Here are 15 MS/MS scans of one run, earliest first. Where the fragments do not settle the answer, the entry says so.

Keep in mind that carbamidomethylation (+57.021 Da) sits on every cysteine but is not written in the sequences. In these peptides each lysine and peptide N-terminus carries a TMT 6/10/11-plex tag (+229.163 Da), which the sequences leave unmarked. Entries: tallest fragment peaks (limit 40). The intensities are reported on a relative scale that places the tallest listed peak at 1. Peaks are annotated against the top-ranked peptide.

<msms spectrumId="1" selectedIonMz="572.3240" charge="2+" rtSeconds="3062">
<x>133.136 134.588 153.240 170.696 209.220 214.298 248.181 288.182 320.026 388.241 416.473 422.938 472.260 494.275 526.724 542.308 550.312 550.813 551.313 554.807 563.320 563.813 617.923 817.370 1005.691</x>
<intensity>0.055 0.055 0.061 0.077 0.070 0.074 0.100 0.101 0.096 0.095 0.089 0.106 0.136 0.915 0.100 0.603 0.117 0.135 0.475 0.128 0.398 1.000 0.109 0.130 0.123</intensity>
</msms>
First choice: none found
Observed mass: 1142.633 Da

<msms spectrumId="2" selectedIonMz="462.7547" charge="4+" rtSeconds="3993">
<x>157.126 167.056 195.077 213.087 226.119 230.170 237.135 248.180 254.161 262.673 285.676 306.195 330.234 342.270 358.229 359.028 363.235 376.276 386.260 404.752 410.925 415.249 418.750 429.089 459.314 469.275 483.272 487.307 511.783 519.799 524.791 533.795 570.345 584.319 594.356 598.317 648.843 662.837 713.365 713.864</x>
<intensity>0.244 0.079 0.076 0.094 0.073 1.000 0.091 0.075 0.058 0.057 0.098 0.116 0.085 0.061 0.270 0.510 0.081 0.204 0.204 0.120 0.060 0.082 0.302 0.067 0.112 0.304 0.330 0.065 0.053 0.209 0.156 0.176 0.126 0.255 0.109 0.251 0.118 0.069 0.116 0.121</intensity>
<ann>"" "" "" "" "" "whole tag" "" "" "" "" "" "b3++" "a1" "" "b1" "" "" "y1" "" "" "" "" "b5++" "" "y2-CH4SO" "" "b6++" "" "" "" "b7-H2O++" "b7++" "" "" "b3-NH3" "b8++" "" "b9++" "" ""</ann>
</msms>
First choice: QPRPQETEEM[+15.9949]K picked at isotope +1, probability 0.90
PTMs: oxidation on M10
Elemental formula: C72[13C]8H133N19[15N]2O26S
Source protein: Torsin-1A-interacting protein 1 (TOR1AIP1, Q5JTV8)
Protein positions: 113-123
Observed mass: 1846.990 Da (M+1 peak)

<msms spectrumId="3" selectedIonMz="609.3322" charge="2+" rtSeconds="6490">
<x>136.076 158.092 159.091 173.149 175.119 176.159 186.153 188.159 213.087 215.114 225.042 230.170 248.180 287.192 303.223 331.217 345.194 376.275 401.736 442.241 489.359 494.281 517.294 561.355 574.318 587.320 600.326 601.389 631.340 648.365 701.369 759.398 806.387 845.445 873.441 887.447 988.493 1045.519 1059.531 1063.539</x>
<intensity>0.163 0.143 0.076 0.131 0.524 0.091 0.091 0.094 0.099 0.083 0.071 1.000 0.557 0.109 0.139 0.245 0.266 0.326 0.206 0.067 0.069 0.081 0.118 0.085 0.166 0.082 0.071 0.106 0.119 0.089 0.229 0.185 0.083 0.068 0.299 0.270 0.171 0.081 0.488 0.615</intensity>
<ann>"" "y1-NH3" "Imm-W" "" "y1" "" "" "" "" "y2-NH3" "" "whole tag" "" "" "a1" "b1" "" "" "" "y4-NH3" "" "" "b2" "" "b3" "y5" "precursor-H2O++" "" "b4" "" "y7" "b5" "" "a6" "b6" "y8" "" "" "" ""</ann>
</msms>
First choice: TWGGQNIGR, probability 0.99
PTMs: only the fixed ones
Elemental formula: C50[13C]4H85N16[15N]O15
Source protein: Filamin-A (FLNA, P21333)
Protein positions: 555-563
Observed mass: 1216.650 Da
Cleavage: one end was not made by the enzyme

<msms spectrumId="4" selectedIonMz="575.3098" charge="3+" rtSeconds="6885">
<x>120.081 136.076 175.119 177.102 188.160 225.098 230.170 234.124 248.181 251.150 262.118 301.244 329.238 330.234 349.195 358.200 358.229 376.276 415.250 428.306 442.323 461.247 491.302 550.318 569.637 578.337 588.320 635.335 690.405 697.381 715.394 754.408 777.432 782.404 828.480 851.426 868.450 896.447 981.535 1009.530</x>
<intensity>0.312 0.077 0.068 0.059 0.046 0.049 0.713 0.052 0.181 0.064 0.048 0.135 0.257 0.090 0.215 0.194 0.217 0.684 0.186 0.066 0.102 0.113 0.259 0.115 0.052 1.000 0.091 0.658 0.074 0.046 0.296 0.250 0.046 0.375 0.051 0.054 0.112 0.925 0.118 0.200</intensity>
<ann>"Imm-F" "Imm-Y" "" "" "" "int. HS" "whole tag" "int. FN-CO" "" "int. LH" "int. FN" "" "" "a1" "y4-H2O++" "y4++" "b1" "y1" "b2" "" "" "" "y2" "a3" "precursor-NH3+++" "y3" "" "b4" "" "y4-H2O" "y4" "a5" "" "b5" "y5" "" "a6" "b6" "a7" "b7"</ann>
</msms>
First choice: QGYGFNLHSDK, probability 0.99
PTMs: only the fixed ones
Elemental formula: C72[13C]8H120N18[15N]2O22
Source protein: Na(+)/H(+) exchange regulatory cofactor NHE-RF2 (NHERF2, Q15599)
Protein positions: 159-169
Observed mass: 1722.908 Da
Cleavage: one end was not made by the enzyme

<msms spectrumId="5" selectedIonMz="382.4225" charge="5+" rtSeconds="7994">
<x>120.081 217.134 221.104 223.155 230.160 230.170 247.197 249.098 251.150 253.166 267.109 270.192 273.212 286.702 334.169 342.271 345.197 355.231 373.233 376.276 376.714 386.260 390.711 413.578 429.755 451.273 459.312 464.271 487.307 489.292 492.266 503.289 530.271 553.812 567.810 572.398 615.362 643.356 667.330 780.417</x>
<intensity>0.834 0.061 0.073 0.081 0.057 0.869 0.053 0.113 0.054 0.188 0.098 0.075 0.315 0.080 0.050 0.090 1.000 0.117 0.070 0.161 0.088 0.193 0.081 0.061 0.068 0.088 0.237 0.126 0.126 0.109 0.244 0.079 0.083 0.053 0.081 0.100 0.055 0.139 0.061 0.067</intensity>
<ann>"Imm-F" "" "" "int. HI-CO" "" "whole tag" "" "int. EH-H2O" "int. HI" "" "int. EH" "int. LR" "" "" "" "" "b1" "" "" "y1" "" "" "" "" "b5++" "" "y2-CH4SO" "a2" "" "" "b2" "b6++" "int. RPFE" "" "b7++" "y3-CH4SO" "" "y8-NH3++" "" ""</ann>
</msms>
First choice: DFLRPFEHIM[+15.9949]K picked at isotope +1, probability 0.90
PTMs: oxidation on M10
Elemental formula: C83[13C]8H141N19[15N]2O21S
Observed mass: 1907.076 Da (M+1 peak)

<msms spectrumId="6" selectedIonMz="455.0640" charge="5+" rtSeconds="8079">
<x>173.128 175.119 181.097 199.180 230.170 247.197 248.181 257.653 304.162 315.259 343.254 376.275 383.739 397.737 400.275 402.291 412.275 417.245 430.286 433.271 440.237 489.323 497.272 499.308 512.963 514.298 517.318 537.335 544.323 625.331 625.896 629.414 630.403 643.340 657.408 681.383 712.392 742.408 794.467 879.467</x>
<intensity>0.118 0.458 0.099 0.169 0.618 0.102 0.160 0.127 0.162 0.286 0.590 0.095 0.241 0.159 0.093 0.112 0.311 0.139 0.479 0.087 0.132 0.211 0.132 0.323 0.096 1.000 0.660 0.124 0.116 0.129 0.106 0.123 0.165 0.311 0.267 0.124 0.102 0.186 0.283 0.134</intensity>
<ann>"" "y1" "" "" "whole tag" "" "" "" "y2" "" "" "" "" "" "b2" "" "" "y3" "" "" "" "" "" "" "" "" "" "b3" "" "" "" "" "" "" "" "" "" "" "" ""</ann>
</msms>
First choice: GLHQSIEEFRAKIER, probability 0.40 or none of these, probability 0.60
Observed mass: 2270.284 Da

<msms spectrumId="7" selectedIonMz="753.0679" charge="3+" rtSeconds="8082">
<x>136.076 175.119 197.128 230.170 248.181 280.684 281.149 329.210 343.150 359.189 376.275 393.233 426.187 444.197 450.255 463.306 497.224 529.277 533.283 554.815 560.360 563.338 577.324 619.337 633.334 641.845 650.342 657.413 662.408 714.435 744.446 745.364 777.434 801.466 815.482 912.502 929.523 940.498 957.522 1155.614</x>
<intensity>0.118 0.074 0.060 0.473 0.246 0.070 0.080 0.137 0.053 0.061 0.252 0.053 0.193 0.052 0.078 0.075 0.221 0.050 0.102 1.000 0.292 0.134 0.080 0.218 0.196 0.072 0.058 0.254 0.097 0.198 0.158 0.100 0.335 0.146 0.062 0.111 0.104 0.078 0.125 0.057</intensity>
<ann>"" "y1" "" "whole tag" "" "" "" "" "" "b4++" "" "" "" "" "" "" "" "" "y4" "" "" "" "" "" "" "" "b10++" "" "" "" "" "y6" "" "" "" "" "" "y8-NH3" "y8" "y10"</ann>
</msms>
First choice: SERDVSTPPTVLPDNFPR picked at isotope +1, probability 0.85 or none of these, probability 0.15
PTMs: only the fixed ones
Elemental formula: C96[13C]4H159N26[15N]O32
Source protein: Insulin-like growth factor 2 (IGF2, P01344)
Protein positions: 90-107
Observed mass: 2256.182 Da (M+1 peak)

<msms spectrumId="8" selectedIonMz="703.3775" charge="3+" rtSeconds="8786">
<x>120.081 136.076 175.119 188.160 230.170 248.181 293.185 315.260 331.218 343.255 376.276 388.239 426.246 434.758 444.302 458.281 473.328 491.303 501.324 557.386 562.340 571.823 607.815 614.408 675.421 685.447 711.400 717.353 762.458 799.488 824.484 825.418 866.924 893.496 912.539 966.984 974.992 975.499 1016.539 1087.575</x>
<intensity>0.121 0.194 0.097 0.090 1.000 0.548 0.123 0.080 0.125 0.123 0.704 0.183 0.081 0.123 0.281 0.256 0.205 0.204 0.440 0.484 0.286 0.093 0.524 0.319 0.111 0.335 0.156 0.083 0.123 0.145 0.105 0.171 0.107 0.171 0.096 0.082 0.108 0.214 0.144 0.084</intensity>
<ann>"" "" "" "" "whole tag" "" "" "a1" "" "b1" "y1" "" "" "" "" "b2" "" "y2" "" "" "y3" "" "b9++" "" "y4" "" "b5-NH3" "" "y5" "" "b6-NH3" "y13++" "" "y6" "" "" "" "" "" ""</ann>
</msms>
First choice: LDGGRLEEDMSLADK picked at isotope +1, probability 0.99
PTMs: only the fixed ones
Elemental formula: C83[13C]8H153N21[15N]2O31S
Source protein: Protein AHNAK2 (AHNAK2, Q8IVF2)
Protein positions: 1470-1484
Observed mass: 2107.111 Da (M+1 peak)

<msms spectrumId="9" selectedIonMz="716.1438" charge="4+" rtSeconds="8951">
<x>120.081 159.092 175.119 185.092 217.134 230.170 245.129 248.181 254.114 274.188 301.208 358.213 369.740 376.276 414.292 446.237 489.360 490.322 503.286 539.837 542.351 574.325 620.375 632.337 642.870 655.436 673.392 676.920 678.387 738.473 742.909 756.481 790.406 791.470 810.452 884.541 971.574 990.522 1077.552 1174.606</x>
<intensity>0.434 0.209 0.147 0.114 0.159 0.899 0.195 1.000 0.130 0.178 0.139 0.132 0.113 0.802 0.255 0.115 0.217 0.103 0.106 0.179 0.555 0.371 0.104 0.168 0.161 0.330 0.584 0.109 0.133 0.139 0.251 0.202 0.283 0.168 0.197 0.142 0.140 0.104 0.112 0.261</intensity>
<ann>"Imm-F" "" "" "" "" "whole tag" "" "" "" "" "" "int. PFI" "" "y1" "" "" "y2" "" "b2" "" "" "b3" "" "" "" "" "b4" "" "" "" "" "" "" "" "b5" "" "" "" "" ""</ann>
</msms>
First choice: CIAVHPTQPFILTSSDDM[+15.9949]LIK picked at isotope +1, probability 0.70 or CIAVHPTQP[+15.9949]FILTSSDDMLIK picked at isotope +1, probability 0.05 or CIAVHP[+15.9949]TQPFILTSSDDMLIK picked at isotope +1, probability 0.05 or none of these, probability 0.20
Source protein: Coatomer subunit beta' (COPB2, P35606)
Protein positions: 104-124
Observed mass: 2860.546 Da (M+1 peak)

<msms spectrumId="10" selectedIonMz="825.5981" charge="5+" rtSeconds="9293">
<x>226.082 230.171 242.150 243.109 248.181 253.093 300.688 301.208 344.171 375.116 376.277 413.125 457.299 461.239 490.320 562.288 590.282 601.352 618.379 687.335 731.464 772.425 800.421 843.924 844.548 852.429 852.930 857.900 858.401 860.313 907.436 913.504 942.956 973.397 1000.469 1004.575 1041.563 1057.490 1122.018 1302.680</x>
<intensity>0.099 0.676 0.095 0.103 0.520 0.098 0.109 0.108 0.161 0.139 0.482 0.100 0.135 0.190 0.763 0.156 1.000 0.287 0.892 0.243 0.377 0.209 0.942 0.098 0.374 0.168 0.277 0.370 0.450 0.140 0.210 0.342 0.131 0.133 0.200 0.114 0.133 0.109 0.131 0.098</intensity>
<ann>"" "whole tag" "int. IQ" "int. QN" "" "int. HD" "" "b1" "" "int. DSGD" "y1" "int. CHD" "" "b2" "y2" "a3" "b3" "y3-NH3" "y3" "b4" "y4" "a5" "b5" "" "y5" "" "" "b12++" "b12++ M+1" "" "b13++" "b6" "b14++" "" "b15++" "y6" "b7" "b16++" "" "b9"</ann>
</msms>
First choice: ACEPIIQNFCHDVADNQIDSGDLM[+15.9949]ECLIQNK picked at isotope +2, probability 0.95
PTMs: oxidation on M24
Elemental formula: C167[13C]8H279N45[15N]2O59S4
Source protein: Golgi apparatus protein 1 (GLG1, Q92896)
Protein positions: 695-725
Observed mass: 4122.954 Da (M+2 peak)

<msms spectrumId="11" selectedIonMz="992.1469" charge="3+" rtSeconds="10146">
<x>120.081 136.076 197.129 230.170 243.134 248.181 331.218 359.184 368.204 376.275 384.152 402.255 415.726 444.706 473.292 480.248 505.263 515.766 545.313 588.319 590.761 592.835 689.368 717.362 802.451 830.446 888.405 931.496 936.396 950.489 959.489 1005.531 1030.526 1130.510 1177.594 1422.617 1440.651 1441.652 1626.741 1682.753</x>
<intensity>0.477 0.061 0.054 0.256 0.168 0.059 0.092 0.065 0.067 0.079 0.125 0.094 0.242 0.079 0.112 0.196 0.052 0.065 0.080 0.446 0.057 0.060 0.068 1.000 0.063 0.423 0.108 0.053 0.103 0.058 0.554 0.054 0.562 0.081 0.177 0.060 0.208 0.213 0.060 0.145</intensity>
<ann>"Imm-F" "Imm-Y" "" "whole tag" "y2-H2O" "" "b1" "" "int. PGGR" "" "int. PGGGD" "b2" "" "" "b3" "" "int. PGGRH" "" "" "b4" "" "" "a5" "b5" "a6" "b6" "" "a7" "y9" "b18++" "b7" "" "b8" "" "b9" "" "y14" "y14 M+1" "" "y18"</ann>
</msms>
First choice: TAADELEAFLGGGAPGGRHPGGGDYEEL picked at isotope +2, probability 0.90
PTMs: only the fixed ones
Elemental formula: C126[13C]4H195N34[15N]O45
Source protein: Rab-like protein 6 (RABL6, Q3YEC7)
Protein positions: 702-729
Observed mass: 2973.419 Da (M+2 peak)

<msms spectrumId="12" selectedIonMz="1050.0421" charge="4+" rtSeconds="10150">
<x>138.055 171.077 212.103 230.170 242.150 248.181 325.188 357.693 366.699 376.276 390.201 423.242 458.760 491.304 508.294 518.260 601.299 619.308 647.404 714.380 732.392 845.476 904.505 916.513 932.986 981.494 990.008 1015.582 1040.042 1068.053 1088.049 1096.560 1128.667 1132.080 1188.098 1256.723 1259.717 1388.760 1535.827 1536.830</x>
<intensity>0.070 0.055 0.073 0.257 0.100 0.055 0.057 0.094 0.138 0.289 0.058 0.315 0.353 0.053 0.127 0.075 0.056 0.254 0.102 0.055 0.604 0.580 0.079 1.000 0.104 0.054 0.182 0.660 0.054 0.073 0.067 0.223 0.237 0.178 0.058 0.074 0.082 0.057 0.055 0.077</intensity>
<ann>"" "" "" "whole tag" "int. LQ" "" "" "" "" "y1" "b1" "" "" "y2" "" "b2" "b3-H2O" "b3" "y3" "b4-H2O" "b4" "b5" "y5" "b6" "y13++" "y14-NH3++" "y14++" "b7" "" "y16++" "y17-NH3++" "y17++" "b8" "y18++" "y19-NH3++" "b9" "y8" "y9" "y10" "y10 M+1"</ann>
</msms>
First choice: CQTLLAVLQTSSTGNEAGGVNSNQFEELLQERDK picked at isotope +2, probability 0.98
PTMs: only the fixed ones
Elemental formula: C171[13C]8H294N48[15N]2O63S
Source protein: Thyroid receptor-interacting protein 11 (TRIP11, Q15643)
Protein positions: 1180-1213
Observed mass: 4196.139 Da (M+2 peak)

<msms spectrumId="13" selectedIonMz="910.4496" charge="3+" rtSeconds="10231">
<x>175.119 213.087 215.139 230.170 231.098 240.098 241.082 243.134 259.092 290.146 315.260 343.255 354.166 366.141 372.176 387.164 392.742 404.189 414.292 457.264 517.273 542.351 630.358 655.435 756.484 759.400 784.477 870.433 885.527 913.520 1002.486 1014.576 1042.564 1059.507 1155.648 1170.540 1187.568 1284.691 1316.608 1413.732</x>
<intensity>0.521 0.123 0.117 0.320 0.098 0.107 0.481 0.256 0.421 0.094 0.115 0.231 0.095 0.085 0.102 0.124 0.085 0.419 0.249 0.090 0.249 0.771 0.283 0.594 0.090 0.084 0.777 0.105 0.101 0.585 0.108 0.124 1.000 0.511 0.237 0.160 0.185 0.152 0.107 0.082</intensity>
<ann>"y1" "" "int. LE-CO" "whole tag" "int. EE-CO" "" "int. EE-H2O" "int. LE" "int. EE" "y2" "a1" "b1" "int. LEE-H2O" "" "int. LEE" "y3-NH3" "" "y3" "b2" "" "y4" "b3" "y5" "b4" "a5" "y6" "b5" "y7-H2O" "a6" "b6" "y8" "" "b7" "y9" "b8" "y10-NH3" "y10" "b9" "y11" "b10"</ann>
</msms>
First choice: IAQLEEELEEEQGNT[+27.9949]ELINDR, probability 0.90
PTMs: formylation on T15
Elemental formula: C111[13C]4H186N29[15N]O46
Source protein: Myosin-9 (MYH9, P35579)
Protein positions: 1731-1751
Observed mass: 2728.327 Da

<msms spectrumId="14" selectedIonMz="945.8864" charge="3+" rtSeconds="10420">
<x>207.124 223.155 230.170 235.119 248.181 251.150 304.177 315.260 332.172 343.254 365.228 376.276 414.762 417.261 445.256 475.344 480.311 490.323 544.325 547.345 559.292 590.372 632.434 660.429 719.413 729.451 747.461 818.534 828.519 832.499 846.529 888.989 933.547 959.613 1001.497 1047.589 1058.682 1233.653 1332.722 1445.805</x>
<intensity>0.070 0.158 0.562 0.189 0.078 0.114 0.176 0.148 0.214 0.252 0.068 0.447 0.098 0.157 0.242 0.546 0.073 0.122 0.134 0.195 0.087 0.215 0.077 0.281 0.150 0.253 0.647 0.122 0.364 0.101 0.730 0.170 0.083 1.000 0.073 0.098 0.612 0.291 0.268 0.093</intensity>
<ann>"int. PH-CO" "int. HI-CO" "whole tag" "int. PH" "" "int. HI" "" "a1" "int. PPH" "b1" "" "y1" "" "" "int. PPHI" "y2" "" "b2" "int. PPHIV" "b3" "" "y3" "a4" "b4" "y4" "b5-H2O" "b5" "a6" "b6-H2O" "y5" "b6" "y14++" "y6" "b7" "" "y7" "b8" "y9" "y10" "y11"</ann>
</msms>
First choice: IFGLSVLVPPHIVGENTLEDVK picked at isotope +1, probability 0.99
PTMs: only the fixed ones
Elemental formula: C126[13C]8H218N28[15N]2O36
Source protein: Hemicentin-1 (HMCN1, Q96RW7)
Protein positions: 2469-2490
Observed mass: 2834.637 Da (M+1 peak)

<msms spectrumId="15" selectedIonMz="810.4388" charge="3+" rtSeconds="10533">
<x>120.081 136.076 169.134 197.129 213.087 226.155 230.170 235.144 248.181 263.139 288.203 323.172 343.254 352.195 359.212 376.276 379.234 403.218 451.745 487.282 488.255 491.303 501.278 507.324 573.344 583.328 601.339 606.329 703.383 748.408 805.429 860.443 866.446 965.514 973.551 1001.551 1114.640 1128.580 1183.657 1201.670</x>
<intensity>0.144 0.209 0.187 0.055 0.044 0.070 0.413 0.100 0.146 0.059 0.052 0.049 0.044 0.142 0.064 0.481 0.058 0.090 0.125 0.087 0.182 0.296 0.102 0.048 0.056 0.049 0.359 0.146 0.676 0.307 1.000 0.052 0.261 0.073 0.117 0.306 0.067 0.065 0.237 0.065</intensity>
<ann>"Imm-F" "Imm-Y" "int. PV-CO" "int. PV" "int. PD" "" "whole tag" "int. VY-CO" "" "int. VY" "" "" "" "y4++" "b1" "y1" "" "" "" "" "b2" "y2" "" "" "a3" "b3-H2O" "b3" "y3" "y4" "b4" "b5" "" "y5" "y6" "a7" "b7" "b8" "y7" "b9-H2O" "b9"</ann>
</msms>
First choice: EEIFGPVLSVYVYPDDK picked at isotope +1, probability 0.99
PTMs: only the fixed ones
Elemental formula: C109[13C]8H176N20[15N]2O33
Source protein: Delta-1-pyrroline-5-carboxylate dehydrogenase, mitochondrial (ALDH4A1, P30038)
Protein positions: 446-462
Observed mass: 2428.295 Da (M+1 peak)

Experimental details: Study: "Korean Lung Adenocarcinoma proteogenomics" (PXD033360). organism=Homo sapiens. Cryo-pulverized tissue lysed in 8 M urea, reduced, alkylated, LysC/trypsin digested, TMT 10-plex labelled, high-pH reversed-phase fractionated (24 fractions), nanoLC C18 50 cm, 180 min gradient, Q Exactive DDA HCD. The sample: material: lung tissue; clinical group: never-smoker lung adenocarcinoma without EGFR or ALK alteration; extract: tryptic peptides, high-pH reversed-phase fraction, global proteome; fraction: 1. The peptides result from digestion with trypsin. These are HCD spectra acquired on Q Exactive.